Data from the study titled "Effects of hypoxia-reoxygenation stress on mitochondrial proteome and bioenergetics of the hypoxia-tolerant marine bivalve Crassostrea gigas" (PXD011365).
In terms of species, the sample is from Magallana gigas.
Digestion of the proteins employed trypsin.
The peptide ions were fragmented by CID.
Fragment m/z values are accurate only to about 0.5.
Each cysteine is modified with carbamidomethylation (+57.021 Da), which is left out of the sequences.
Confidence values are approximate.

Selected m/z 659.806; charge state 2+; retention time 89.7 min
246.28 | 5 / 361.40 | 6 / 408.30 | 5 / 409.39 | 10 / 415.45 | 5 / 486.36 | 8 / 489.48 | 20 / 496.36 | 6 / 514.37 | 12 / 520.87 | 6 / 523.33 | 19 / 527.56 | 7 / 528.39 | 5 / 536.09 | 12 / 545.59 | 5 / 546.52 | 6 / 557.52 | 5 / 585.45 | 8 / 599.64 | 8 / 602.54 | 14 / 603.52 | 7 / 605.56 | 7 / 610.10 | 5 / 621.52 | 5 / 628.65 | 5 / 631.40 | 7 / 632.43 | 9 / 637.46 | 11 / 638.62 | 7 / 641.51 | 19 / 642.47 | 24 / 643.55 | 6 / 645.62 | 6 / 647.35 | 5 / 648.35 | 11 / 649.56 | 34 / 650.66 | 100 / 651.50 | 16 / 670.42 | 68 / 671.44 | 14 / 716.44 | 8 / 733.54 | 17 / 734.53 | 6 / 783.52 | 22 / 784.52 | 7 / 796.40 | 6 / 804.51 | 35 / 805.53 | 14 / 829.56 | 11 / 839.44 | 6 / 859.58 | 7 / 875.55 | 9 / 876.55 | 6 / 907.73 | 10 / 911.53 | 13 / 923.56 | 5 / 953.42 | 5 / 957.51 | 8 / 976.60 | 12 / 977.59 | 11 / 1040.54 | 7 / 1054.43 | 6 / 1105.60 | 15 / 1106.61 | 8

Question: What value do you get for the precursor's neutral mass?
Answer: The neutral mass is 1317.597 Da, from (m/z − 1.00728) × 2.

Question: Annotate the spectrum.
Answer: y2 (246.28) | y3 (409.39) | y4 (523.33) | y5 (670.42) | y6 (783.52) | y7 (911.53) | y8 (1040.54) | y8^2 (520.87) | b3 (408.30) | b5 (649.56) | b6 (796.40) | b5-H2O (631.40) | b5-NH3 (632.43) | precursor-H2O^2 (650.66) | y5 iso1 (671.44) | y6 iso1 (784.52)

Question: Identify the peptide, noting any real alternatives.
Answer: YDEQIFNYAR (prob. 0.99)